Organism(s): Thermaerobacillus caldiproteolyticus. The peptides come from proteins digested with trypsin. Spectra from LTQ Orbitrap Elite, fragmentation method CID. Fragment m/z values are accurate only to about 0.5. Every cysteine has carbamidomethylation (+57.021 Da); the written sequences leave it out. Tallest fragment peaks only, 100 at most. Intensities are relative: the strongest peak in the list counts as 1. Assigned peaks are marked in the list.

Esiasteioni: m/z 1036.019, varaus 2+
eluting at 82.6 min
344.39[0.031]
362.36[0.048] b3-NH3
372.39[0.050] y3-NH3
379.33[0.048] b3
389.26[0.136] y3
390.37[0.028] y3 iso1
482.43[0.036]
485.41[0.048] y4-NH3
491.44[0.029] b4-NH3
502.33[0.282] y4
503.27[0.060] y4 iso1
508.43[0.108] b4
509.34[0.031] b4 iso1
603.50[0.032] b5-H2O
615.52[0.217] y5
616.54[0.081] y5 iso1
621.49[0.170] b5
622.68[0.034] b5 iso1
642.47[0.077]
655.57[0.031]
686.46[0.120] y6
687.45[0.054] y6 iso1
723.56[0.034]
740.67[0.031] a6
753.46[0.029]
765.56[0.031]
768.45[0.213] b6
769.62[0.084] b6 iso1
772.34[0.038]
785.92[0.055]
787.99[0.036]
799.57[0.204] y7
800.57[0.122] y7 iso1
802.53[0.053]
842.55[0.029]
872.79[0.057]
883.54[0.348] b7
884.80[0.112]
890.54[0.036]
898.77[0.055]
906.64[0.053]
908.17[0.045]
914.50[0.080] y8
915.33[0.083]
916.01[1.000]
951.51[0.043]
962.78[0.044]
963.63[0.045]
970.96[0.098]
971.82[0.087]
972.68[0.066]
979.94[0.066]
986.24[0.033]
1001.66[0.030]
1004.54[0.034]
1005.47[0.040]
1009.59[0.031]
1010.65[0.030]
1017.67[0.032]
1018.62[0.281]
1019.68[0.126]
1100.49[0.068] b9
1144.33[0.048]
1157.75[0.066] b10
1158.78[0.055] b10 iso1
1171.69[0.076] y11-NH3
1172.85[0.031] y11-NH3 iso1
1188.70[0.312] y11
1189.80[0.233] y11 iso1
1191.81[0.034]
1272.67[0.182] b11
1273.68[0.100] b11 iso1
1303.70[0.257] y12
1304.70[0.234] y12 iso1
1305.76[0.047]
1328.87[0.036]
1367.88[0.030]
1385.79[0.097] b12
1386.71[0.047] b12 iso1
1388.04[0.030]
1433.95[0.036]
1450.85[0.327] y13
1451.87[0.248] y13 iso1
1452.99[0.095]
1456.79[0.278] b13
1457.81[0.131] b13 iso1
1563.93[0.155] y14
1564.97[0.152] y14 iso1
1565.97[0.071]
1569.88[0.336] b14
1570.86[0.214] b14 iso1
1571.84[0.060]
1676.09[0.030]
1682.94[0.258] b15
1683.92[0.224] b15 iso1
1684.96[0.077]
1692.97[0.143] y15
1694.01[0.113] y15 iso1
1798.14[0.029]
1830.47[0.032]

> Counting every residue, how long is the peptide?
It has 18 residues.

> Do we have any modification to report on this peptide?
Modifications to report: none.

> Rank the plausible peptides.
#1 IQHELFDCGGDLAIINQK | confident, 99%

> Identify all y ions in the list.
y3, y4, y5, y6, y7, y8, y11, y12, y13, y14 and y15.